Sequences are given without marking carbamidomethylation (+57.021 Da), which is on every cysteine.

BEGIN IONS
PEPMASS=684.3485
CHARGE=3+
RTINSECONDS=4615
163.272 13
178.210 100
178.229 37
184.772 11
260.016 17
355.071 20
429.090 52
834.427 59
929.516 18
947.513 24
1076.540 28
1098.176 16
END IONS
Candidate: FQK[GG]SAGLEEIEQELTSK 0.60
Neutral mass: 2050.024 Da
Peak annotations:
- 834.427: y7
- 947.513: y8
- 1076.540: y9

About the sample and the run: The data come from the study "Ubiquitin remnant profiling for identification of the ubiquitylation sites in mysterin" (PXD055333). The biological source of the sample is Homo sapiens. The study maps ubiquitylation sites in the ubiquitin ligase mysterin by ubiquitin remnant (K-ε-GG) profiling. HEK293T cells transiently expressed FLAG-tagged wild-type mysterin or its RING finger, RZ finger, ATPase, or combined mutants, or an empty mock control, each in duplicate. Conditions of this sample: strain: HEK293T; material: cells; genotype: mysterin RING finger mutant (H4014N) overexpression; extract: K-ε-GG ubiquitin remnant peptide enrichment. Proteins were subjected to digestion with trypsin. MS/MS on Orbitrap Fusion Lumos, fragmentation by HCD.